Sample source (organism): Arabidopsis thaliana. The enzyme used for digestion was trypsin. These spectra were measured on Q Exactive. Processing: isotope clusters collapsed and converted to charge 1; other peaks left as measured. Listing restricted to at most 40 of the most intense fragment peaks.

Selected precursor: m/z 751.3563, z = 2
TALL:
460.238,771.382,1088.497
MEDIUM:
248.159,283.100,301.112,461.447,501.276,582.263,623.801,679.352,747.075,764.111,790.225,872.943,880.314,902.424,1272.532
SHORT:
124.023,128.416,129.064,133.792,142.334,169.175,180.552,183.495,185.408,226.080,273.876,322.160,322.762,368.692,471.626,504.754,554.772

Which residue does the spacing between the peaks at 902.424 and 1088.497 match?
Gap: 186.073 | Match: tryptophan (W) | Residue mass: 186.079

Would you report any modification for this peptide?
No modifications to list.

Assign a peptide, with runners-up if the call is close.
{"ENGLWMPVDPDTK": "99%"}

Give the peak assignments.
248.159 y(2)+ | 460.238 y(4)+ | 771.382 y(7)+ | 902.424 y(8)+ | 1088.497 y(9)+ | 301.112 b(3)+ | 226.080 b(2)-H2O+ | 283.100 b(3)-H2O+ | 582.263 b(5)-H2O+

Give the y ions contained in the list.
y2, y4, y7, y8 and y9.